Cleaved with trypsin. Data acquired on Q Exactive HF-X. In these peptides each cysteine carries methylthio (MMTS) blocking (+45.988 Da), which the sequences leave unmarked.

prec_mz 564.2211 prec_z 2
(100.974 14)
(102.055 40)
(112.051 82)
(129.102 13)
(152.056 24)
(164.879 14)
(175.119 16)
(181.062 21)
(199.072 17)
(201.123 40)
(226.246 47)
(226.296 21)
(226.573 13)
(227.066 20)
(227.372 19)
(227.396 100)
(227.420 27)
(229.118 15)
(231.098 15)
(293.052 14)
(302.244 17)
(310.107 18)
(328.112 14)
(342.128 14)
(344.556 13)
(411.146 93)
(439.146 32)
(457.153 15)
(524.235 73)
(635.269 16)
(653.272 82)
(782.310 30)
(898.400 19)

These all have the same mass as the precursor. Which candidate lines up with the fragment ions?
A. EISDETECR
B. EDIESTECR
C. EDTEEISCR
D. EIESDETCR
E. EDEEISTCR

Option C. Matched b and y ions stand at 2 for A, 1 for B, 5 for C, 1 for D and 1 for E.

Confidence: 99%
Explained peaks: y3 at 411.146, y5 at 653.272, y4 at 524.235, a1 at 102.055, y6 at 782.310, b2-H2O at 227.066, y1 at 175.119, y5-H2O at 635.269, b4-H2O at 457.153, b3-H2O at 328.112